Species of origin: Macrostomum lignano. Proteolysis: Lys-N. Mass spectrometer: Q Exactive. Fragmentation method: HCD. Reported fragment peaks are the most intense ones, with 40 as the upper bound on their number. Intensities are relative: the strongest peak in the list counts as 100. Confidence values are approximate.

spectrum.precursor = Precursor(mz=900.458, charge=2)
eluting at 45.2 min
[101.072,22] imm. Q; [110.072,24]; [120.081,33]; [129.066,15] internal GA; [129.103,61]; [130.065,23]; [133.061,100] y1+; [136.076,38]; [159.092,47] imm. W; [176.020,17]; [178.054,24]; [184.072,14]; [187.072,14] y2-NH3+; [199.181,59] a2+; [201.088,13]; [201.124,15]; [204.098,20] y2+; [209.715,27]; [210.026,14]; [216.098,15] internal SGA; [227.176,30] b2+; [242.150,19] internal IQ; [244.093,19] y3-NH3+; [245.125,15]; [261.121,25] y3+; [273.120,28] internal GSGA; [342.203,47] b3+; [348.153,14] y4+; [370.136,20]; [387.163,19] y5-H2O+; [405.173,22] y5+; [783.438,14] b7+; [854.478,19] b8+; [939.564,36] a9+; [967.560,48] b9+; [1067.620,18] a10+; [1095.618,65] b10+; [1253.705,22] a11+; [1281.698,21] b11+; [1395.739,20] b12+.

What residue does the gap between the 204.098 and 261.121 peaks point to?
The observed gap, 57.023, agrees with the residue mass of glycine (G), 57.021.

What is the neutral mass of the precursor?
Result 1798.901 Da; calc: (m/z − 1.00728) × 2.

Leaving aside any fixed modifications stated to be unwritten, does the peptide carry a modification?
No modification to report.

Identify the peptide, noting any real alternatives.
ILDLGDRAIQWNGSGAN
Certainty: 0.99